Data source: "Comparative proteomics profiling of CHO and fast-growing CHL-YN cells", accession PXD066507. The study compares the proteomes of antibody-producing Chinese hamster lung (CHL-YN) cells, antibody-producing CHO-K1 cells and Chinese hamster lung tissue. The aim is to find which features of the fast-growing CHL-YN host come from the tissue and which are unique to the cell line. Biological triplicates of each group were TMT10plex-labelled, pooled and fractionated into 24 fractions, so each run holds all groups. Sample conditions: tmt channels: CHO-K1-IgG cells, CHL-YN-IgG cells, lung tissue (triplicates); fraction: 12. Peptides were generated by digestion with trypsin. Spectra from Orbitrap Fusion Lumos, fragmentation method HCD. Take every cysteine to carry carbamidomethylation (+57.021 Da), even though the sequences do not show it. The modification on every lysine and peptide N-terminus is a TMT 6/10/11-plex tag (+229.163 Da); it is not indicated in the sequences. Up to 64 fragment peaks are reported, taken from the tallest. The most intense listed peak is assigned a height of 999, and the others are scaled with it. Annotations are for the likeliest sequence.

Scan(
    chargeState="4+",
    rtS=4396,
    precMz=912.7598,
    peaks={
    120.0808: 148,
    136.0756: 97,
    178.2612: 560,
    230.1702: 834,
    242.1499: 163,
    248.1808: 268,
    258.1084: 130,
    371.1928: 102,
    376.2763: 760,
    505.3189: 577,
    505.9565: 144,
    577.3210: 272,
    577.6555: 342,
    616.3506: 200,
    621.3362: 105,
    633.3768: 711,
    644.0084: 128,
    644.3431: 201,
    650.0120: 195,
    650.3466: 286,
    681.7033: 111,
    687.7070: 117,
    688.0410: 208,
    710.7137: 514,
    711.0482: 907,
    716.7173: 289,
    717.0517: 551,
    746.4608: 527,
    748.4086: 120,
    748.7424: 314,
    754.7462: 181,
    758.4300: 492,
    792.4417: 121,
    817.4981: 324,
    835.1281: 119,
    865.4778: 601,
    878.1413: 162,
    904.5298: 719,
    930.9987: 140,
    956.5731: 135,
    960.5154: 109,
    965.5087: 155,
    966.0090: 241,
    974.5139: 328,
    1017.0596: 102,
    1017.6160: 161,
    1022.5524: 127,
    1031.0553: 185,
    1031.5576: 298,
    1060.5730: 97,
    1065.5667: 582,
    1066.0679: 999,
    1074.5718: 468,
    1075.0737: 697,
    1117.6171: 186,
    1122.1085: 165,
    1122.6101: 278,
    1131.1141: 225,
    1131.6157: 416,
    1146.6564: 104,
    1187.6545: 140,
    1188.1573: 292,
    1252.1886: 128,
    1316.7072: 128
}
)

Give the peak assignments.
376.2763 y1 | 505.3189 y2 | 633.3768 y3 | 746.4608 y4 | 817.4981 y5 | 904.5298 y6 | 1017.6160 y7 | 1146.6564 y8 | 758.4300 b10++ | 505.9565 b10+++ | 865.4778 b12++ | 577.3210 b12+++ | 930.9987 b13++ | 974.5139 b14++ | 650.0120 b14+++ | 1031.0553 b15++ | 687.7070 b15+++ | 1074.5718 b16++ | 716.7173 b16+++ | 1131.1141 b17++ | 1187.6545 b18++ | 616.3506 y3-NH3 | 965.5087 b14-H2O++ | 966.0090 b14-NH3++ | 1022.5524 b15-NH3++ | 1065.5667 b16-H2O++ | 1066.0679 b16-NH3++ | 1122.1085 b17-H2O++ | 1122.6101 b17-NH3++ | 242.1499 int LQ | 258.1084 int QE | 371.1928 int LQE | 230.1702 whole tag | 577.6555 b12+++ isotope | 650.3466 b14+++ isotope | 688.0410 b15+++ isotope | 717.0517 b16+++ isotope | 1031.5576 b15++ isotope | 1075.0737 b16++ isotope | 1131.6157 b17++ isotope | 1188.1573 b18++ isotope

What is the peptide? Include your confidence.
RLESSKPSGDVDMSLSLLQEISALQEK (99%)

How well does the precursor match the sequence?
Compared with the calculated m/z (912.7588), the error amounts to +1.1 ppm.